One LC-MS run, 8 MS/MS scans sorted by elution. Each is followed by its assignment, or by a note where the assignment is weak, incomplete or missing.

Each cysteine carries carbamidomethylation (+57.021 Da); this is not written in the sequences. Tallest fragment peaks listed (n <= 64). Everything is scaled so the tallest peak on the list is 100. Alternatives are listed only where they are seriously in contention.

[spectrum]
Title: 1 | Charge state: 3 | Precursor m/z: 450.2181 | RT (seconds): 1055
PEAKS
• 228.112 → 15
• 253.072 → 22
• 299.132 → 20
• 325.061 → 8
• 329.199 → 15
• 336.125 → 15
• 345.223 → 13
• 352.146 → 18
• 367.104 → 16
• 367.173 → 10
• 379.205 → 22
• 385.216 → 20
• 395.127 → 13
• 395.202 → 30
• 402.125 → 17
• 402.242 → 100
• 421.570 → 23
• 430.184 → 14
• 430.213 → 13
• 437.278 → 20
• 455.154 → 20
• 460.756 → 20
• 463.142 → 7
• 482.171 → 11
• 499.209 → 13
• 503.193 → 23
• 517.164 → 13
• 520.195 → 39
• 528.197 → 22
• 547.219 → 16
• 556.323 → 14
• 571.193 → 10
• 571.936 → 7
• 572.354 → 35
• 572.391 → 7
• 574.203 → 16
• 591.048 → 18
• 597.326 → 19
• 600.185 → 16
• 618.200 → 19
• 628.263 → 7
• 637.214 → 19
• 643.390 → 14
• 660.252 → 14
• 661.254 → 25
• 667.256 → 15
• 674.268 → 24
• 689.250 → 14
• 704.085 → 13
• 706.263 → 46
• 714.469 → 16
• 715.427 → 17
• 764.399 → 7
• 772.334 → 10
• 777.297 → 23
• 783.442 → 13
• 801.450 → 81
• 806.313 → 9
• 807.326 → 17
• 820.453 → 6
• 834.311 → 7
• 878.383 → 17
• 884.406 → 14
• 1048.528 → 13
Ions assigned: y3 at 345.223, int HSAA at 367.173, y4-17 at 385.216, y4 at 402.242, y10-18^2+ at 460.756, y6 at 572.354, y7 at 643.390, b6 at 706.263, b7 at 777.297, y9-18 at 783.442, y9 at 801.450, b8 at 834.311
Top hit: YSCHSAAGLGAVR, 99%
Calculated monoisotopic mass: 1347.6354 Da
Measured neutral mass: 1347.632 Da

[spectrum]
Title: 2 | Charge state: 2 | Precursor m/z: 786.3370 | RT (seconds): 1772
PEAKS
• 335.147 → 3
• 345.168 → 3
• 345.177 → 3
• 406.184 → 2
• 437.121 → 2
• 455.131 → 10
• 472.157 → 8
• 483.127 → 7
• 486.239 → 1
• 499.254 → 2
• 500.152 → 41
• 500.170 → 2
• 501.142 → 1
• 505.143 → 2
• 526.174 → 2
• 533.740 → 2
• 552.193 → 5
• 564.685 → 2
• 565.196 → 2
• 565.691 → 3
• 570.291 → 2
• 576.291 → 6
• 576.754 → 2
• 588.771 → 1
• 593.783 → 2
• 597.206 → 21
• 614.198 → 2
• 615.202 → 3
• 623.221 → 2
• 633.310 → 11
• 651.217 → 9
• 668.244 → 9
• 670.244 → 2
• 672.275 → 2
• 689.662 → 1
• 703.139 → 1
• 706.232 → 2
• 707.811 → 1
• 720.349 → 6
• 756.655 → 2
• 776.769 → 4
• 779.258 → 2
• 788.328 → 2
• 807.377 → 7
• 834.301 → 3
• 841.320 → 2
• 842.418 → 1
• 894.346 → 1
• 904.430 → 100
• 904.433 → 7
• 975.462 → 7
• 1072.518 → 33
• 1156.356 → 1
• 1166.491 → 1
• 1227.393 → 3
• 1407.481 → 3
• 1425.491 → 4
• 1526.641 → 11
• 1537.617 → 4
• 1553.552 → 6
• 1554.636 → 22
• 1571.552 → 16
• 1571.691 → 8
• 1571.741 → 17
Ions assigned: y2 at 335.147, y3 at 406.184, a4 at 472.157, b4-17 at 483.127, b4 at 500.152, y5 at 576.291, y12^2+ at 593.783, b5 at 597.206, y6 at 633.310, b6-17 at 651.217, b6 at 668.244, y7 at 720.349, y8 at 807.377, y9 at 904.430, y10 at 975.462, y11 at 1072.518, b12 at 1166.491
Top hit: (-17.03)-QCNNPAPSSGGIACR, 99%
Calculated monoisotopic mass: 1570.6617 Da
Measured neutral mass: 1570.659 Da

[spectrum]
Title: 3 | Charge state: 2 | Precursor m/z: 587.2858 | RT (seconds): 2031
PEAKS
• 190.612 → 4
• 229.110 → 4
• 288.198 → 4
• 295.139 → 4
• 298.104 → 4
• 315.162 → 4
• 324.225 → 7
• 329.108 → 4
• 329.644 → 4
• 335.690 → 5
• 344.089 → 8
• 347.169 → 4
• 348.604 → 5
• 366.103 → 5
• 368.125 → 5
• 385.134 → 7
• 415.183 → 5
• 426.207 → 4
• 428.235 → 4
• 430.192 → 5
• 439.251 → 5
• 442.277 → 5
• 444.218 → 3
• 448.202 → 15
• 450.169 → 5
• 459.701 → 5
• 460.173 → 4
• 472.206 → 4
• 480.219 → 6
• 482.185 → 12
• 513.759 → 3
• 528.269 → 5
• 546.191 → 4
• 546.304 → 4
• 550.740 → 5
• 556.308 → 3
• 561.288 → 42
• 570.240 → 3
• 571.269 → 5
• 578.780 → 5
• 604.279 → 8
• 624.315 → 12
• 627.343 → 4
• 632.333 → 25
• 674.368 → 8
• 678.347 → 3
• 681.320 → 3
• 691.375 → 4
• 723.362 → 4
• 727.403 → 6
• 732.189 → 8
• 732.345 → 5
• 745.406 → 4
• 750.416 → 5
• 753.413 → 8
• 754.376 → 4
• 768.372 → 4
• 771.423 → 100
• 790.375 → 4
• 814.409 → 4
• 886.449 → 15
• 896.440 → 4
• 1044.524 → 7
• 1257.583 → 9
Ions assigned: y3-18 at 315.162, int PLL at 324.225, b4-18 at 385.134, int LDGE at 415.183, y4-18 at 430.192, int DPLL at 439.251, y4 at 448.202, b5-18 at 482.185, y10-18^2+ at 513.759, y5 at 561.288, y6 at 674.368, y7-18 at 753.413, y7 at 771.423, y8 at 886.449, y10 at 1044.524
Top hit: EGTDPLLDGEK, 99%
Calculated monoisotopic mass: 1172.5561 Da
Measured neutral mass: 1172.557 Da

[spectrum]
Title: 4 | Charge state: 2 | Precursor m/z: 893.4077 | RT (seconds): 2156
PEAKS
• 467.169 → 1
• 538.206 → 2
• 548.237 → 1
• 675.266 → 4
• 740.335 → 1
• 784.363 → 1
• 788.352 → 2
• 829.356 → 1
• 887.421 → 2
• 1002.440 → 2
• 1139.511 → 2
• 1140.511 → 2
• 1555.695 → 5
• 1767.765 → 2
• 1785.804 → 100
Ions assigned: b9-18^2+ at 548.237, b13^2+ at 740.335, y7 at 788.352, parent at 1785.804
Top hit: HEKMRDSNDATPPCK, 60%
Measured neutral mass: 1784.801 Da

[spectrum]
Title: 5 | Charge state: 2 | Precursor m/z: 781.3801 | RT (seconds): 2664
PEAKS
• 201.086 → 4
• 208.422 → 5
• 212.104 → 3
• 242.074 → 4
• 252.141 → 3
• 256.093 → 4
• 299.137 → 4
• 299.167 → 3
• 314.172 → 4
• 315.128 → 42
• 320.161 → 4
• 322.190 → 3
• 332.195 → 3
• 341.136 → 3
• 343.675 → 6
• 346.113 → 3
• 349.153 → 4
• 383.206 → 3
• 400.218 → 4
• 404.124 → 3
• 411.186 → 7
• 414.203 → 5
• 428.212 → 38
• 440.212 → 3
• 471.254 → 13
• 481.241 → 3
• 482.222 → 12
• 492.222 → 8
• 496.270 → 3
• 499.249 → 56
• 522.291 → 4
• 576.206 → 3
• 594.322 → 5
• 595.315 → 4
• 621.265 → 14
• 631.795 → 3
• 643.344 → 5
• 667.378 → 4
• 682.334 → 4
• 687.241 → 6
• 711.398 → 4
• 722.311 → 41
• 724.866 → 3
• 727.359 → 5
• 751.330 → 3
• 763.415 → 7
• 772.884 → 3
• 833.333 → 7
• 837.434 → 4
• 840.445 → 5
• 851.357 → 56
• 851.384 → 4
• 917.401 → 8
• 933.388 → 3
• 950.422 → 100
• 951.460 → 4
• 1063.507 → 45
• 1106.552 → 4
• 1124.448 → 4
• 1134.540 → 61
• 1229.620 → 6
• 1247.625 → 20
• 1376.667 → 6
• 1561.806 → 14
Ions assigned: b3 at 315.128, a4 at 400.218, b4-17 at 411.186, b4 at 428.212, a5 at 471.254, b5-18 at 481.241, b5-17 at 482.222, b5 at 499.249, b6-18 at 594.322, b7 at 711.398, y6 at 722.311, b8 at 840.445, y7 at 851.357, y8-17 at 933.388, y8 at 950.422, y9 at 1063.507, y10 at 1134.540, y11-18 at 1229.620, y11 at 1247.625
Top hit: DAQLALVESAQCEK, 70%
Measured neutral mass: 1560.746 Da

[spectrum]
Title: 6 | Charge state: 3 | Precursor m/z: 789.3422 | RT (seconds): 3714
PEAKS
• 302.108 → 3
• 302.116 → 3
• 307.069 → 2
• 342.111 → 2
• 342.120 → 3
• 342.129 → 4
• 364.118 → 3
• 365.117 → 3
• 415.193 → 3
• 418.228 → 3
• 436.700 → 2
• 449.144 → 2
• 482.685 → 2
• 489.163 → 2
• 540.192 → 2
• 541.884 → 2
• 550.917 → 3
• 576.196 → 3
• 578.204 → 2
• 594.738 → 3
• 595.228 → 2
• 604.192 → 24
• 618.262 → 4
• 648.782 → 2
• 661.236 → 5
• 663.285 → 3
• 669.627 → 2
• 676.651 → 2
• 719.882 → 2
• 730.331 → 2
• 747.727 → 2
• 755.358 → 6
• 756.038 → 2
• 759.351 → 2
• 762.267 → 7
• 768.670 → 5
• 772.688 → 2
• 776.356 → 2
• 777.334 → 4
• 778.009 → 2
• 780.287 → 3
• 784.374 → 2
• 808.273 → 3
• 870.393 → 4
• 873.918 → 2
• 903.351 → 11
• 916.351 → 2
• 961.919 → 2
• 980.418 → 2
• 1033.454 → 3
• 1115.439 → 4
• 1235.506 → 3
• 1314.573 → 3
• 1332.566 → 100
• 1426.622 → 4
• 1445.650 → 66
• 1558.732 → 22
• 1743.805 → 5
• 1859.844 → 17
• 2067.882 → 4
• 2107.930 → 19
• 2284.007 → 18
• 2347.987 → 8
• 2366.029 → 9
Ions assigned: b3-18 at 342.129, int TM(+15.99)D at 364.118, int DWI at 415.193, y4 at 418.228, int M(+15.99)DW at 449.144, b4-18 at 489.163, int PSDYD at 578.204, b5-18 at 604.192, y11^2+ at 618.262, y17^3+ at 669.627, y7 at 755.358, a6 at 780.287, b6 at 808.273, y8 at 870.393, b7-18 at 903.351, y9 at 1033.454, y11 at 1235.506, y12 at 1332.566, y13 at 1445.650, y14 at 1558.732, y16 at 1859.844, y18 at 2107.930
Top hit: EETM(+15.99)DWILPSDYDHAEAEAK, 99%
Calculated monoisotopic mass: 2365.0056 Da
Measured neutral mass: 2365.005 Da

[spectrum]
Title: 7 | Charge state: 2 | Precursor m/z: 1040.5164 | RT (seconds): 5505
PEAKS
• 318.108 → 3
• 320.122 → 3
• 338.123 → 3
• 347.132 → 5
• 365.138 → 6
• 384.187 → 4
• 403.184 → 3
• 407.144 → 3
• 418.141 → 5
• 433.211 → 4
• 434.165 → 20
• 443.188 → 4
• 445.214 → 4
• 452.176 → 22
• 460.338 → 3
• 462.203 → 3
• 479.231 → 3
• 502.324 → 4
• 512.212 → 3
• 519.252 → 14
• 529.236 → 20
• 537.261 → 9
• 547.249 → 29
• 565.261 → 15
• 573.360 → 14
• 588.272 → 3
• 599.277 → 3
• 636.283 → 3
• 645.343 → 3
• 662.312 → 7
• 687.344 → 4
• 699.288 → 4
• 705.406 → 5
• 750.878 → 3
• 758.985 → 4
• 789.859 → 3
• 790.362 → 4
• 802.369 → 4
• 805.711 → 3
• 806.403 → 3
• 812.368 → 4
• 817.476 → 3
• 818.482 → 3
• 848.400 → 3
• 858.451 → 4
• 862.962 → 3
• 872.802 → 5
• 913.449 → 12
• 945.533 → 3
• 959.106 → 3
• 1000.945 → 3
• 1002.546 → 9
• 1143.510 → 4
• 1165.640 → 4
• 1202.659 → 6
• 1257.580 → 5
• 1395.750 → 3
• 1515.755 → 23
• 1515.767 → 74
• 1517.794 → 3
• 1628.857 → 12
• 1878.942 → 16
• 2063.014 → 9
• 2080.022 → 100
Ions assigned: b3-18 at 347.132, b3 at 365.138, b4-18 at 434.165, b4 at 452.176, y4 at 502.324, a5 at 537.261, b5-18 at 547.249, b5 at 565.261, y5 at 573.360, b6 at 662.312, int PSEEQQ at 699.288, y14-17^2+ at 806.403, y7 at 817.476, y7 isotope at 818.482, y15^2+ at 858.451, y8 at 945.533, y10 at 1202.659, y13 at 1515.767, y14 at 1628.857, y16 at 1878.942, parent at 2080.022
Top hit: NSYSLPSEEQQIMAELLK, 99%
Calculated monoisotopic mass: 2079.0194 Da
Measured neutral mass: 2079.018 Da

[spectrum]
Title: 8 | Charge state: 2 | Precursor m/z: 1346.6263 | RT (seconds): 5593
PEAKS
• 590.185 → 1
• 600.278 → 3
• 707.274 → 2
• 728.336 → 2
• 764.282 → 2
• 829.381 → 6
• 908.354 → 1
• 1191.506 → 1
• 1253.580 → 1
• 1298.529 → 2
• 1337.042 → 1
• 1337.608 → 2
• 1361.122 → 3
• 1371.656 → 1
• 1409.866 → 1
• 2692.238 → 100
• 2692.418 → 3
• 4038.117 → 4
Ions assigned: y4 at 600.278, b6 at 707.274, y5 at 728.336, y6 at 829.381, b9 at 908.354, b12-18 at 1191.506, y22^2+ at 1253.580, parent-18^2+ at 1337.608, parent at 2692.238
Top hit: VSMEMEGGSSTILLEEAVTQDFYR, 90%
Calculated monoisotopic mass: 2691.2408 Da
Measured neutral mass: 2691.238 Da

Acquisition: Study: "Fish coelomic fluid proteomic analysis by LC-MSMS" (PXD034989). Digestion: trypsin. Instrument: timsTOF Pro.